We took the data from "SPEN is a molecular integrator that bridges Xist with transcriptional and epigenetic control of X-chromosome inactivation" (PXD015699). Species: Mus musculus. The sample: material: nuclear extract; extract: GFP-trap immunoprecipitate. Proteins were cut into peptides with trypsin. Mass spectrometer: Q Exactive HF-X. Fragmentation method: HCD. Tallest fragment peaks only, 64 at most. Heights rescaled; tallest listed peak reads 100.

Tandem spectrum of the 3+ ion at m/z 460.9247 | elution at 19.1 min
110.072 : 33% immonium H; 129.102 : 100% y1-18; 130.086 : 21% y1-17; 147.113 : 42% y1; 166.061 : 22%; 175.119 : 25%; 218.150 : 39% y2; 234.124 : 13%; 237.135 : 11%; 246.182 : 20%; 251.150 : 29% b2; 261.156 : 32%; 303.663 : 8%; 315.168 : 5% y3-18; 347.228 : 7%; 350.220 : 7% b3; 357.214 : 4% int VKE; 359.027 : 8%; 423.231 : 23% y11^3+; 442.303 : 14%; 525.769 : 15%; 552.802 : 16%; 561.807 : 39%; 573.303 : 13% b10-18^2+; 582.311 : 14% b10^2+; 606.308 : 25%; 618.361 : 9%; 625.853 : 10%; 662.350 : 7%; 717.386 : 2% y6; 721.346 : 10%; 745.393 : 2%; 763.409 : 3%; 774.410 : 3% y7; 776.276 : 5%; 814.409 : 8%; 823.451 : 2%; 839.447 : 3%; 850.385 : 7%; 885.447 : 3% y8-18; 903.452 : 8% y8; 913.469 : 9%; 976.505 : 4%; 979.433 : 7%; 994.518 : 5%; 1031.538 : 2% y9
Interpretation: IHVKEGERVDAK, 99%
Elemental formula: C59H101N19O19
Theoretical neutral mass: 1379.7521 Da
Matched intensity: 50%
Bond coverage: 8 of 11
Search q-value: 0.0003
Organism: Mus musculus
Neutral mass: 1379.752 Da